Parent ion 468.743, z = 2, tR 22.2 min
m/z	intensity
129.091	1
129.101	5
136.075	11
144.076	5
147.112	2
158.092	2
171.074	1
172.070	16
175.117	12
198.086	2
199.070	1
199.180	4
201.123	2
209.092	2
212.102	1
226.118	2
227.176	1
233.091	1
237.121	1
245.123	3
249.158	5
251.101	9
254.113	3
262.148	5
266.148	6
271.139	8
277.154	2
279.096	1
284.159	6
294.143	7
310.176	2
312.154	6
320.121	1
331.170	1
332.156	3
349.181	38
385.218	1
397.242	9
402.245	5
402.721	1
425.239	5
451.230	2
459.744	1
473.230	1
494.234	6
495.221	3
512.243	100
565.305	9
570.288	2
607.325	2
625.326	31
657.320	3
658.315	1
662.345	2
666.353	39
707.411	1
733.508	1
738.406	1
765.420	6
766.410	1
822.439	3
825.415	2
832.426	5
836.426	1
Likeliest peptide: (pyro)-ESIIYSSR
Match confidence: leaning
Lower-ranked matches: nothing close
Peak assignments: 136.075 -> immonium Y, 158.092 -> y1-NH3, 171.074 -> a2, 175.117 -> y1, 199.070 -> b2, 199.180 -> int. II-CO, 201.123 -> int. SI, 227.176 -> int. II, 233.091 -> int. YS-H2O, 245.123 -> y2-NH3, 249.158 -> int. IY-CO, 251.101 -> int. YS, 262.148 -> y2, 277.154 -> int. IY, 284.159 -> a3, 294.143 -> b3-H2O, 312.154 -> b3, 331.170 -> y3-H2O, 332.156 -> y3-NH3, 349.181 -> y3, 397.242 -> a4, 425.239 -> b4, 494.234 -> y4-H2O, 495.221 -> y4-NH3, 512.243 -> y4, 570.288 -> b5-H2O, 625.326 -> y5, 657.320 -> b6-H2O, 738.406 -> y6

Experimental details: The origin of the sample is Caenorhabditis elegans. Experimental condition: material: embryos; treatment: heat stress (26 °C); extract: GFP-Trap immunoprecipitation. The protease used was trypsin. Acquisition: HCD on Orbitrap Exploris 480.